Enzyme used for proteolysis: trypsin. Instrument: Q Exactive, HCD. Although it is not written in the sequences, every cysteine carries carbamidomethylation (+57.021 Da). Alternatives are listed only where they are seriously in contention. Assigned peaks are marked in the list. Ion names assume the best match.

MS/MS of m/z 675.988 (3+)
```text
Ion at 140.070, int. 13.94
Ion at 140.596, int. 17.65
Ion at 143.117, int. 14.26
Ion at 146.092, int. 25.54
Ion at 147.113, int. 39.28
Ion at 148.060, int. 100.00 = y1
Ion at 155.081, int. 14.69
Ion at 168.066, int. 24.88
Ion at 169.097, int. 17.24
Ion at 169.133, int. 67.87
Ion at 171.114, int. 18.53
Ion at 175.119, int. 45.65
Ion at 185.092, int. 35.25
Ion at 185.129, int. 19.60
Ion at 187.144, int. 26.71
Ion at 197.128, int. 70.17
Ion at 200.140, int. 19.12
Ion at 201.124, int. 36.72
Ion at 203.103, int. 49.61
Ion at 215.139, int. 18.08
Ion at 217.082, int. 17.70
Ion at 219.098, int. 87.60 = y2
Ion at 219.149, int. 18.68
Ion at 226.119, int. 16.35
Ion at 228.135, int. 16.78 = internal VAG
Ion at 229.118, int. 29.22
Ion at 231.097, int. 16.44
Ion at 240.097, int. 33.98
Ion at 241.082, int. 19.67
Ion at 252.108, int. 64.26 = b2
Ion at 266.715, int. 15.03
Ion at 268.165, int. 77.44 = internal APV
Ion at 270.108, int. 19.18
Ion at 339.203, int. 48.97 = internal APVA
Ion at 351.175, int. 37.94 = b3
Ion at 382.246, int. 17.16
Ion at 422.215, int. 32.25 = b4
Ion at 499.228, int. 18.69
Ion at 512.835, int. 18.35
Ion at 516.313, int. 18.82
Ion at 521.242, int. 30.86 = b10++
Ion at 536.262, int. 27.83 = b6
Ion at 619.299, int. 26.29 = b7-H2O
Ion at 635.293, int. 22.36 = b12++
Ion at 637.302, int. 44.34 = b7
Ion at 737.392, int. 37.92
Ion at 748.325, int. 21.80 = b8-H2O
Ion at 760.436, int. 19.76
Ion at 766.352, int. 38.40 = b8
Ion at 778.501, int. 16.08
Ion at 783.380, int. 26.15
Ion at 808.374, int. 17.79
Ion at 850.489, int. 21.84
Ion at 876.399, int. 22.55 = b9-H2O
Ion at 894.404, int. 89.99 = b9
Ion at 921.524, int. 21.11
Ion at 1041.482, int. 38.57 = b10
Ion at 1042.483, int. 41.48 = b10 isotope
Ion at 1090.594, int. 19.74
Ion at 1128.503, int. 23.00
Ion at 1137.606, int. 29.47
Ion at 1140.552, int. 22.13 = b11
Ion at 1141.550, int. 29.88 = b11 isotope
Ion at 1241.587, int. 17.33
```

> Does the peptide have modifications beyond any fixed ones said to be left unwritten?
No, there is none to report.

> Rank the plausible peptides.
NHVAGGTEQFVEEAPVAAAE (firm)

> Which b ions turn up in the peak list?
b2, b3, b4, b6, b7, b8, b9, b10, b11 and b12.